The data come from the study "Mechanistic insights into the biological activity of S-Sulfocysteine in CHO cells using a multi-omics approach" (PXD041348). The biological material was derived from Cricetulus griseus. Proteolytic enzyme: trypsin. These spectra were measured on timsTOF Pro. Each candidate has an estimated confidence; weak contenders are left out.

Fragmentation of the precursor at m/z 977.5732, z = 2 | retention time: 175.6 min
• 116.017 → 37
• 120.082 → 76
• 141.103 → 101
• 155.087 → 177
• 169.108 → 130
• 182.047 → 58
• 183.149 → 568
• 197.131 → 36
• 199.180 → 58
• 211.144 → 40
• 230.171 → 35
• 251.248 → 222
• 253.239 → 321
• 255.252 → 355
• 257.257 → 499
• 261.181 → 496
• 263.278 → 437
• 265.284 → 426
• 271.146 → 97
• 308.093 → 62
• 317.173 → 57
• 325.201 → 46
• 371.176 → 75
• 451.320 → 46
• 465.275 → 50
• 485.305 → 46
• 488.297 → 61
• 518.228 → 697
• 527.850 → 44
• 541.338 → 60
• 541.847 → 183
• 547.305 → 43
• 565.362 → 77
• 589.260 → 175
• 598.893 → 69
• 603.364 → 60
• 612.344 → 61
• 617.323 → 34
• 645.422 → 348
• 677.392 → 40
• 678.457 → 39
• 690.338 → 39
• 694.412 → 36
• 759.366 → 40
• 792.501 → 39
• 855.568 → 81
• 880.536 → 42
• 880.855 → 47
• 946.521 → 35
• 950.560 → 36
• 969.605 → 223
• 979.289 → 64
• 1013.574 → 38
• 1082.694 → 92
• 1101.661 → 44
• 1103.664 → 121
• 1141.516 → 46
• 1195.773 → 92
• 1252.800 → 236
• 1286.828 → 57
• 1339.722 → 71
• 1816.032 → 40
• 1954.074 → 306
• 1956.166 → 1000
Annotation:
| m/z | ion |
|---|---|
| 308.09 | y2 |
| 518.23 | y4 |
| 589.26 | y5 |
| 759.37 | y7 |
| 645.42 | b3 |
| 855.57 | b5 |
| 969.61 | b6 |
| 1082.69 | b7 |
| 1195.77 | b8 |
| 1252.80 | b9 |
| 371.18 | PLC(cam) internal |
Proposed sequence: (tmtpro)-LNLPINIIGLAPLC(cam)E
ID confidence: high, 99%
Theoretical neutral mass: 1953.1294 Da
Error: +1.3 ppm
Intensity explained: 23%
Peptide ends: one end was not made by the enzyme